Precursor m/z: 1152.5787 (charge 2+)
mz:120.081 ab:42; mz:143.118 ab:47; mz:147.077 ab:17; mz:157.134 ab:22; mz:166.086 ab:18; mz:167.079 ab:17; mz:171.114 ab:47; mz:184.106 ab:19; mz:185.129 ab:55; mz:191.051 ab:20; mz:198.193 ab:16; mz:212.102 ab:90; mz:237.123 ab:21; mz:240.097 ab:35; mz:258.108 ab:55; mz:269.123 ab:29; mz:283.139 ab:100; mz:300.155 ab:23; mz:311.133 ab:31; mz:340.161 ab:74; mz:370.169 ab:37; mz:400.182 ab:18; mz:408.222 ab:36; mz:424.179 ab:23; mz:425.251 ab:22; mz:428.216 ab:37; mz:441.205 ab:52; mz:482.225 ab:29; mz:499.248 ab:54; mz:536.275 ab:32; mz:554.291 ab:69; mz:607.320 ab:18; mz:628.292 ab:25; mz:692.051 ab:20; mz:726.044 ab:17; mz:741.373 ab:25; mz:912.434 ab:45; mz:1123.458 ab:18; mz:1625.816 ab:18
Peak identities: immonium F 120.081, a2+ 143.118, y1+ 166.086, b2+ 171.114, y2+ 237.123, int(GPN) 269.123, int(PNA) 283.139, b3+ 300.155, int(GPNA) 340.161, int(TGPN) 370.169, int(GLND) 400.182, b4+ 428.216, b5-NH3+ 482.225, b5+ 499.248, b6+ 628.292, b7+ 741.373, b9+ 912.434
Call: AVEQAELNGLNDFLTGPNAIAF [90%]
PTMs: none
Calculated mass: 2303.1434 Da
Error: -0.2 ppm
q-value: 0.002
Protein: Large ribosomal subunit protein uL10 (rplJ, P42923)
Residues: 63-84
Protein's organism: Bacillus subtilis
Cleavage: one end was not made by the enzyme

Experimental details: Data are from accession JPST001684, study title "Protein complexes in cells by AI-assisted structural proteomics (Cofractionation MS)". Sample organism: Bacillus subtilis subsp. subtilis str. 168. Experimental condition: strain: 168. Digestion: trypsin. Spectra from Q Exactive.